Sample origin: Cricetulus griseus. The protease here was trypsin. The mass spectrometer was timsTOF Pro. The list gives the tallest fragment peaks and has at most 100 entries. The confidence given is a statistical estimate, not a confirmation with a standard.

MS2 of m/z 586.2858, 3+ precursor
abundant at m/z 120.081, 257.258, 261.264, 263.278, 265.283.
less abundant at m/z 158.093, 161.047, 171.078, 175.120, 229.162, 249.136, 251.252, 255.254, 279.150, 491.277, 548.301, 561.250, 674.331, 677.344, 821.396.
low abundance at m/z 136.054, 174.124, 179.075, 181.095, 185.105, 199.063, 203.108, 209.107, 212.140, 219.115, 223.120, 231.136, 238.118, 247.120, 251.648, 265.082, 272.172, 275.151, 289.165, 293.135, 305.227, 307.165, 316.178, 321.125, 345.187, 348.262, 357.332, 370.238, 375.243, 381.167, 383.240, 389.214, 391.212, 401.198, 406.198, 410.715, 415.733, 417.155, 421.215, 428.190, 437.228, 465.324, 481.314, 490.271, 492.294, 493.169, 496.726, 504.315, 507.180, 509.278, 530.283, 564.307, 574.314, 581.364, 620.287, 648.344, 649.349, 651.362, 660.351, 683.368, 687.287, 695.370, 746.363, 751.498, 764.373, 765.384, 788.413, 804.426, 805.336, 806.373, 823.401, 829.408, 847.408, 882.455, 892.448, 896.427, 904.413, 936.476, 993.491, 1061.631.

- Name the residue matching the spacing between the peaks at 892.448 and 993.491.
  That is a gap of 101.043, so it matches threonine (T) (residue mass 101.048).

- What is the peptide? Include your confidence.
  - [+304.2071]-ADGESTAFLC[+57.0215]EPR, probability 0.99

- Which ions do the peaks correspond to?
  imm(F) at 120.081, b_3 at 548.301, y_5 at 674.331, b_4 at 677.344, y_1 at 175.120, y_4 at 561.250, y_1-NH3 at 158.093, y_6 at 821.396, b_2 at 491.277, y_2 at 272.172, b_5-H2O at 746.363, a_4 at 649.349, y_7 at 892.448, a_1 at 348.262, b_6-H2O at 847.408, b_3-H2O at 530.283, b_5 at 764.373, b_7 at 936.476, y_8 at 993.491

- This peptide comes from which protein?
  Protein TANC2 (Tanc1, G3H8L1), residues 824 to 836.

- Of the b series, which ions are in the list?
  b2, b3, b4, b5 and b7.

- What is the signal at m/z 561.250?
  m/z 561.250 is identified as y_4, representing the last 4 residues (CEPR), charge 1+.